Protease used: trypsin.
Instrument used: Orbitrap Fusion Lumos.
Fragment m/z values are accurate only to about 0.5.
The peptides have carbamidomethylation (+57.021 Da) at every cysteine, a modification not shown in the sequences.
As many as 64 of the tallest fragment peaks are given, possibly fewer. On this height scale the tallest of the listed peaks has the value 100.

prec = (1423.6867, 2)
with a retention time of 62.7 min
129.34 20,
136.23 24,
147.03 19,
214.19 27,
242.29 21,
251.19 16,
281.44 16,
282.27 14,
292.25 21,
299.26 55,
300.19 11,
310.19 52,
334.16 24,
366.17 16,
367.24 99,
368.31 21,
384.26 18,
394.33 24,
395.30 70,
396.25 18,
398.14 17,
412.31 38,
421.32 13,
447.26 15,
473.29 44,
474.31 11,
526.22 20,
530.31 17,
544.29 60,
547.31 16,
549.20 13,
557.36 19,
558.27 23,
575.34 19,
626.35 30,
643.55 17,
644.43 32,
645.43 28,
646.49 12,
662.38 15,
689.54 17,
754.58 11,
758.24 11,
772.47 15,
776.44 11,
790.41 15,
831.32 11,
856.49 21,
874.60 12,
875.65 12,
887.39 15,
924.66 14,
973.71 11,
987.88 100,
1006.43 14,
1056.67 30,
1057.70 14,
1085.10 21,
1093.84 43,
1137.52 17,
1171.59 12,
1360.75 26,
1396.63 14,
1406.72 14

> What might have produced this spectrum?
QIGIYSPNGQQYTPQDREQVAYYK (99%)

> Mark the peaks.
147.03 = y1 | 310.19 = y2 | 473.29 = y3 | 544.29 = y4 | 1056.67 = y8 | 1171.59 = y9 | 1396.63 = y11 | 987.88 = y16++ | 242.29 = b2 | 299.26 = b3 | 412.31 = b4 | 575.34 = b5 | 662.38 = b6 | 292.25 = y2-H2O | 626.35 = y5-NH3 | 394.33 = b4-H2O | 395.30 = b4-NH3 | 557.36 = b5-H2O | 558.27 = b5-NH3 | 644.43 = b6-H2O | 856.49 = b8-NH3 | 214.19 = a2 | 384.26 = a4 | 547.31 = a5 | 136.23 = Y immonium | 396.25 = b4-NH3 13C | 474.31 = y3 13C | 1057.70 = y8 13C